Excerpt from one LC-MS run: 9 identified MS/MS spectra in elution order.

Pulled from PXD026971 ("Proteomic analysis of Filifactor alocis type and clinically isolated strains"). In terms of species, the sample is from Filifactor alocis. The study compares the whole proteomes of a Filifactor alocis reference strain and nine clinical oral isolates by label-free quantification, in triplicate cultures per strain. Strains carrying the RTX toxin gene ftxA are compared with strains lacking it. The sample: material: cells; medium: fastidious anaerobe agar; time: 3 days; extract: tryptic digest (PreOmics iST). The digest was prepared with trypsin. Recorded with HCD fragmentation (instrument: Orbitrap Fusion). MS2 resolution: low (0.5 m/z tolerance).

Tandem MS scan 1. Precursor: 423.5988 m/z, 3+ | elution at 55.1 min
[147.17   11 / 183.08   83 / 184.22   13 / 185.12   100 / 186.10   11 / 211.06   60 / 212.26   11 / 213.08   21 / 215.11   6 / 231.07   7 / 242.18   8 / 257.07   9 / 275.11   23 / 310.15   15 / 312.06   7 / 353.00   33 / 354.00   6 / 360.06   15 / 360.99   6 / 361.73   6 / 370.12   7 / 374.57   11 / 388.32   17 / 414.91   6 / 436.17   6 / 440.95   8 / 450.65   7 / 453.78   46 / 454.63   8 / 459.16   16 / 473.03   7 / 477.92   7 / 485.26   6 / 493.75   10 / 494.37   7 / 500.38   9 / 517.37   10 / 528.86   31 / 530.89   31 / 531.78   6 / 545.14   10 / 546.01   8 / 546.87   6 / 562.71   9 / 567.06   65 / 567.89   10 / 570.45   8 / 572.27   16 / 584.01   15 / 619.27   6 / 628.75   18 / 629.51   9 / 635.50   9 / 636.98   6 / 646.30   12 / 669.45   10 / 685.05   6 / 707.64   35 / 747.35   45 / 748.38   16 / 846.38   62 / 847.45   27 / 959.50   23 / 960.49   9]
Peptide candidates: {"VLPLVTEEIKK": "very high, 99%"}
Matched intensity: 43%
Protein: Electron transfer flavoprotein FAD-binding domain protein (etfA, D6GPW9)
Residues: 311-321
Measured neutral mass: 1267.775 Da
Explained peaks:
147.17  y1 +K
275.11  y2 +K
388.32  y3 +I
517.37  y4 +E
646.30  y5 +E
747.35  y6 +T
374.57  y6++
846.38  y7 +V
959.50  y8 +L
528.86  y9++ +P
353.00  y9+++
213.08  b2 +VL
310.15  b3 +P
312.06  b6++ +LVT
257.07  y2-H2O
370.12  y3-H2O
185.12  a2
748.38  y6 13C
847.45  y7 13C
960.49  y8 13C

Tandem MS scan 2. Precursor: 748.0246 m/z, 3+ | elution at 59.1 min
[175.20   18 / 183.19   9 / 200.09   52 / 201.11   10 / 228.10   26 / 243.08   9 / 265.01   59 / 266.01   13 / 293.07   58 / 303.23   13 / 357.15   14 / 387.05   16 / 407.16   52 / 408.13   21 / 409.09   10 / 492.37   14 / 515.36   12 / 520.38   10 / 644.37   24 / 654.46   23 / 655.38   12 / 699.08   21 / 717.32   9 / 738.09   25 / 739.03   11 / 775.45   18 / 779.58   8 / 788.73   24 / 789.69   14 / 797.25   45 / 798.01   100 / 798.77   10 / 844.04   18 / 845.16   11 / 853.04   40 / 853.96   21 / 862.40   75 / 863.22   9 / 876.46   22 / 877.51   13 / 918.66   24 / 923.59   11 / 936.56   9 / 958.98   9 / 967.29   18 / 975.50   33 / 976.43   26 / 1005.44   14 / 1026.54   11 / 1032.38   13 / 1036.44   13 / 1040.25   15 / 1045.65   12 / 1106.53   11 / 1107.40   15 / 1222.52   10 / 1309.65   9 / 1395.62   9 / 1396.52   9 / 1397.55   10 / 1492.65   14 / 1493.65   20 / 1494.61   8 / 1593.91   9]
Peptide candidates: {"YENIETPSSDTETMEIVKR": "very high, 99%"}
Matched intensity: 45%
Protein: Ribosome hibernation promoting factor (hpf, D6GT75)
Residues: 102-120
Measured neutral mass: 2241.052 Da
Explained peaks:
175.20  y1 +R
303.23  y2 +K
515.36  y4 +IV
644.37  y5 +E
775.45  y6 +M
876.46  y7 +T
1005.44  y8 +E
1106.53  y9 +T
1395.62  y12 +SSD
1492.65  y13 +P
1593.91  y14 +T
797.25  y14++
862.40  y15++ +E
918.66  y16++ +I
975.50  y17++ +N
1040.25  y18++ +E
293.07  b2 +YE
407.16  b3 +N
853.04  y15-H2O++
265.01  a2
877.51  y7 13C
1396.52  y12 13C

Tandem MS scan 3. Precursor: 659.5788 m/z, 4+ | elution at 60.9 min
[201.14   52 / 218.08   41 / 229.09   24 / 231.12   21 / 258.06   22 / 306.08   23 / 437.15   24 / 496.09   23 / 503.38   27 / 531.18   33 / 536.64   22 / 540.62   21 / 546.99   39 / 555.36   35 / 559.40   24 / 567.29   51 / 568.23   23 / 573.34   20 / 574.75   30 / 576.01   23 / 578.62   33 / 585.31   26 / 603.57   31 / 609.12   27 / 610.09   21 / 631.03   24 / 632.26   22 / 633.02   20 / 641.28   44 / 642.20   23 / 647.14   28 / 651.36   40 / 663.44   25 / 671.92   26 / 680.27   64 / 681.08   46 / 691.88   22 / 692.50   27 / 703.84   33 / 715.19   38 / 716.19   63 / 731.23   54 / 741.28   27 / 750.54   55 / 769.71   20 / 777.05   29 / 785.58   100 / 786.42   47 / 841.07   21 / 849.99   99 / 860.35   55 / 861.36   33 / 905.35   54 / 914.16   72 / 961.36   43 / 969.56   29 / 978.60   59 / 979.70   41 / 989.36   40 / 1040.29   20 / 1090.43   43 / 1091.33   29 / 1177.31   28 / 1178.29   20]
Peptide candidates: {"NPQGGIIEQEAAIHHSNVMLYDAK": "very high, 99%"}
Matched intensity: 31%
Protein: Large ribosomal subunit protein uL24 (rplX, D6GQ61)
Residues: 49-72
Measured neutral mass: 2634.286 Da
Explained peaks:
218.08  y2 +AK
496.09  y4 +YD
609.12  y5 +L
1040.29  y9
1177.31  y10 +H
785.58  y14++
849.99  y15++ +E
914.16  y16++ +Q
978.60  y17++ +E
567.29  b6
680.27  b7 +I
969.56  y17-H2O++
437.15  b5-NH3
841.07  y15-H2O++ or y23+++
568.23  b6 13C
1178.29  y10 13C

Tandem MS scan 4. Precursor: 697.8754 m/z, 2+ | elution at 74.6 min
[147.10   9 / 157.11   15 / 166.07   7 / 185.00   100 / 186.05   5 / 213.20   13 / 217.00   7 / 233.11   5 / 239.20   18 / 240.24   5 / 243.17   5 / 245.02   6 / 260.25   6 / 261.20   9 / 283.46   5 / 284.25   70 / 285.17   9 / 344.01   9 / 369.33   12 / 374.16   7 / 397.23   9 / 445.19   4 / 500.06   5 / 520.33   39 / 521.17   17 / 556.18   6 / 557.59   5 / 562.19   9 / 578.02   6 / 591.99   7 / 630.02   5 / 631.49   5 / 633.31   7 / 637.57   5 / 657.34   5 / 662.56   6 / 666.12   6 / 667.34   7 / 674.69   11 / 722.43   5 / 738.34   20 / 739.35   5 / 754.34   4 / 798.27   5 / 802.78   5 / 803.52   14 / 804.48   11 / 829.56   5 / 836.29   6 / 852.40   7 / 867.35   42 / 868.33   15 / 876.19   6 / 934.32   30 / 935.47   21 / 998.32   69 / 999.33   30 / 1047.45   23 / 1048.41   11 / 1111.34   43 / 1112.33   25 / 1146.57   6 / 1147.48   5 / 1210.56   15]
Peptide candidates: {"IAVLMEAM(ox)PYIK": "very high, 99%"}
Matched intensity: 62%
Protein: Acetylglutamate kinase (argB, D6GTX9)
Residues: 8-19
Measured neutral mass: 1393.736 Da
Explained peaks:
147.10  y1 +K
260.25  y2 +I
520.33  y4 +PY
667.34  y5 +M(ox)
738.34  y6 +A
867.35  y7 +E
998.32  y8 +M
1111.34  y9 +L
556.18  y9++
1210.56  y10 +V
185.00  b2 +IA
284.25  b3 +V
397.23  b4 +L
657.34  b6 +ME
243.17  y2-NH3
157.11  a2
369.33  a4
521.17  y4 13C
739.35  y6 13C
868.33  y7 13C
999.33  y8 13C
1112.33  y9 13C

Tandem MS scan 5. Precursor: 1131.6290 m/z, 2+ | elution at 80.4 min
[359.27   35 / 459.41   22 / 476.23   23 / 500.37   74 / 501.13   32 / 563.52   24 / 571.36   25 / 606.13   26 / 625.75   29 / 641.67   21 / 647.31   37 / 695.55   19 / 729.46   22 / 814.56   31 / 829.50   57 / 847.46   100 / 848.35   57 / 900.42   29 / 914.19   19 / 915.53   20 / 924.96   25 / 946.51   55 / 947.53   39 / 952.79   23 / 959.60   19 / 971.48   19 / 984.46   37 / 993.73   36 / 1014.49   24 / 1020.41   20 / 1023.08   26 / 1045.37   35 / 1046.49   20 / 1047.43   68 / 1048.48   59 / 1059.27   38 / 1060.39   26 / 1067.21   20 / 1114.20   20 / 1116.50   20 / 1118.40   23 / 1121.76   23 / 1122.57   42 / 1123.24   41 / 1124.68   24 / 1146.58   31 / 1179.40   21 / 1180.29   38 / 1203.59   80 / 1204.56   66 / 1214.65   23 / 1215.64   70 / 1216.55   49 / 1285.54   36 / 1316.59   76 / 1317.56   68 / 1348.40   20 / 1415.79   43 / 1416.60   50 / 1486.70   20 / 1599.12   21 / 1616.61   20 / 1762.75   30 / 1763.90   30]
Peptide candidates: {"EFKLEEAVLGVTVPLHPGAQK": "very high, 99%"}
Matched intensity: 44%
Protein: TRAP transporter solute receptor, TAXI family (HMPREF0389_00704, D6GPT1)
Residues: 309-329
Measured neutral mass: 2261.243 Da
Explained peaks:
500.37  y5
1047.43  y10
1146.58  y11 +V
1203.59  y12 +G
1415.79  y14 +VL
1486.70  y15 +A
993.73  y19++
1067.21  y20++ +F
647.31  b5
1116.50  b10
1215.64  b11 +V
1762.75  b16
829.50  y8-H2O or b7-H2O
847.46  y8 or b7
946.51  y9 or b8
1316.59  y13 or b12
1122.57  precursor-H2O++
1204.56  y12 13C
1216.55  b11 13C
1763.90  b16 13C

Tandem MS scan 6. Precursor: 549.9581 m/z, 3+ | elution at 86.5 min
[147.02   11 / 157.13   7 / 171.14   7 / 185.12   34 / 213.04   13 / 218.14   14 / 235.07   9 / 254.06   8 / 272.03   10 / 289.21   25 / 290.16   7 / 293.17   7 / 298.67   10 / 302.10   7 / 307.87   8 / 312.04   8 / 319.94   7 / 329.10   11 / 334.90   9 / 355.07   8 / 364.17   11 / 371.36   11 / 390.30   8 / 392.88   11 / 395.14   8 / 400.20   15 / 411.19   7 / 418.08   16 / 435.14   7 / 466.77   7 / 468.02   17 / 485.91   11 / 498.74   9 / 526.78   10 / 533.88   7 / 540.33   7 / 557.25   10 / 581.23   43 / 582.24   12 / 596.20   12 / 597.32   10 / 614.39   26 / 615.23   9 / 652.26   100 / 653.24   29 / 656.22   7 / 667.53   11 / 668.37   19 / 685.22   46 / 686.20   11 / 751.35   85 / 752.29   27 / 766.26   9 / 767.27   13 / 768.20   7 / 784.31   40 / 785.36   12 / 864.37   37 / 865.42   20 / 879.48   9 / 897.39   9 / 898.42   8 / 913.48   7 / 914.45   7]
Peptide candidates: {"QDLQEAVLVAYEAAK": "very high, 99%"}
Matched intensity: 56%
Protein: Stage V sporulation protein G (HMPREF0389_00589, D6GSN1)
Residues: 63-77
Measured neutral mass: 1646.852 Da
Explained peaks:
147.02  y1 +K
218.14  y2 +A
289.21  y3 +A
418.08  y4 +E
581.23  y5 +Y
652.26  y6 +A
864.37  y8 +LV
685.22  b6
784.31  b7 +V
392.88  b7++
897.39  b8 +L
498.74  b9++ +V
400.20  y4-H2O
596.20  b5-H2O
766.26  b7-H2O
329.10  a3
751.35  y7 or b14++
653.24  y6 13C
686.20  b6 13C
785.36  b7 13C
865.42  y8 13C

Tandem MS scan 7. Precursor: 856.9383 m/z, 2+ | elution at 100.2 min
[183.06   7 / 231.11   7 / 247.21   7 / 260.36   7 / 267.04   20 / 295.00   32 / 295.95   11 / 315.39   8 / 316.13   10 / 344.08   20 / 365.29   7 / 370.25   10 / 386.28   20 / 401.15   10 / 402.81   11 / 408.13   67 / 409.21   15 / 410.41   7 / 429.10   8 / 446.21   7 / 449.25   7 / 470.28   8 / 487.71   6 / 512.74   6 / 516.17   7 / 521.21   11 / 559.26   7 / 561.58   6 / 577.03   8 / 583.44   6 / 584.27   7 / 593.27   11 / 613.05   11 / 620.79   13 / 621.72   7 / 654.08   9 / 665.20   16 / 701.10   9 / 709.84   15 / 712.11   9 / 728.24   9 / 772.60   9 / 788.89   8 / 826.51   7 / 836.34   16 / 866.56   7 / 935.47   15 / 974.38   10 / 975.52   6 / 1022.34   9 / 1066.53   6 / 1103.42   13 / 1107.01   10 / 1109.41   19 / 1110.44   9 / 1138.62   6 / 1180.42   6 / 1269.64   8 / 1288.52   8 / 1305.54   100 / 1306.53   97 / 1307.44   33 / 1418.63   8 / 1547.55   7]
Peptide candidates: {"M(ox)FIPVSSVGDAFGLTR": "very high, 99%"}
Matched intensity: 51%
Protein: Copper amine oxidase domain protein (HMPREF0389_01225, D6GSY8)
Residues: 674-689
Measured neutral mass: 1711.862 Da
Explained peaks:
446.21  y4
593.27  y5 +F
836.34  y8 +GDA
935.47  y9 +V
1022.34  y10 +S
1109.41  y11 +S
1305.54  y13 +PV
1418.63  y14 +I
709.84  y14++
295.00  b2 +M(ox)F
408.13  b3 +I
429.10  y4-NH3
1288.52  y13-NH3
267.04  a2
409.21  b3 13C
1110.44  y11 13C
1306.53  y13 13C

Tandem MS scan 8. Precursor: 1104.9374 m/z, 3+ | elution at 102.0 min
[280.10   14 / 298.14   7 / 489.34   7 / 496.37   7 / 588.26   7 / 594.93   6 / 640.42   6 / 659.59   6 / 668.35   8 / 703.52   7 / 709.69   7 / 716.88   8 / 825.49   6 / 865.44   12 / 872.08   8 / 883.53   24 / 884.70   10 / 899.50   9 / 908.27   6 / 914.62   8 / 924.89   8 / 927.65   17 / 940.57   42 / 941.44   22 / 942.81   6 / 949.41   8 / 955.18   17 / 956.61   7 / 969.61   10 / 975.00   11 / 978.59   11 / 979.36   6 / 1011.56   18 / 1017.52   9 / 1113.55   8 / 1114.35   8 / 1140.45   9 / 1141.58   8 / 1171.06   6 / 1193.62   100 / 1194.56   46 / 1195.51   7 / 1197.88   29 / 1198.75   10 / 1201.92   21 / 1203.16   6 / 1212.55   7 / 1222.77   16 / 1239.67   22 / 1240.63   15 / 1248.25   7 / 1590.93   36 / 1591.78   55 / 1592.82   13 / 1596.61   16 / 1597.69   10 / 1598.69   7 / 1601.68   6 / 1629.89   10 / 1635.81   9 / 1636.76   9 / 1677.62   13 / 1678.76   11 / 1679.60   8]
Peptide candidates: {"KIGMTQIFDENGVMIPVTVVEAGPVVVTQIK": "high, 90%"}
Matched intensity: 27%
Protein: Large ribosomal subunit protein uL3 (rplC, D6GQ72)
Residues: 8-38
Measured neutral mass: 3311.790 Da
Explained peaks:
489.34  y4
588.26  y5 +V
883.53  y8 +PVV
940.57  y9 +G
1011.56  y10 +A
1239.67  y12 +VE
1635.81  y16
1197.88  y23++
865.44  y8-H2O
1017.52  b9-NH3
1140.45  y22++ or y11
884.70  y8 13C
941.44  y9 13C
1240.63  y12 13C
1636.76  y16 13C

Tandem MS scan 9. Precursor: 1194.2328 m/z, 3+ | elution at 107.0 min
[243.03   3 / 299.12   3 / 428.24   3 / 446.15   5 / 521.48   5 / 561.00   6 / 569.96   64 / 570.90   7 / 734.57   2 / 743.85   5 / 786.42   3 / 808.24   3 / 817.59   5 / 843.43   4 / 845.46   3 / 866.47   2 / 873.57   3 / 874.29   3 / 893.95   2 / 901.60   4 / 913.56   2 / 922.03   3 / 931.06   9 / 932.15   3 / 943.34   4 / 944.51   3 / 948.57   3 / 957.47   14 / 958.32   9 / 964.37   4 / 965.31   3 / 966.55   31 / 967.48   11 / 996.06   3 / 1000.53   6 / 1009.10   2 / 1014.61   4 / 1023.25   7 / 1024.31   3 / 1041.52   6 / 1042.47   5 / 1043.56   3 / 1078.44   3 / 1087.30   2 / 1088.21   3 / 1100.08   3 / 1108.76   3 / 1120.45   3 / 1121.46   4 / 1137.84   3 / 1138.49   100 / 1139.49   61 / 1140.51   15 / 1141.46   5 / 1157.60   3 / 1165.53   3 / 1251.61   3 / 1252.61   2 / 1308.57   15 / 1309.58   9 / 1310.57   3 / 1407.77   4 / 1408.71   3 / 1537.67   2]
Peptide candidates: {"ELGDDEAHEMDEDFLNAIEVGLPPTGGLGIGVDR": "very high, 99%"}
Matched intensity: 68%
Protein: Lysine--tRNA ligase (lysS, D6GRE2)
Residues: 442-475
Measured neutral mass: 3579.677 Da
Explained peaks:
446.15  y4
786.42  y8
843.43  y9 +G
1041.52  y11 +PT
1138.49  y12 +P
569.96  y12++
1251.61  y13 +L
1308.57  y14 +G
1407.77  y15 +V
243.03  b2 +EL
743.85  b13++
931.06  b16++ +FLN
966.55  b17++ +A
1087.30  b19++ +IE
1165.53  b21++ +VG
428.24  y4-H2O
1120.45  y12-H2O
957.47  b17-H2O++
1042.47  y11 13C
1139.49  y12 13C
1252.61  y13 13C
1309.58  y14 13C
1408.71  y15 13C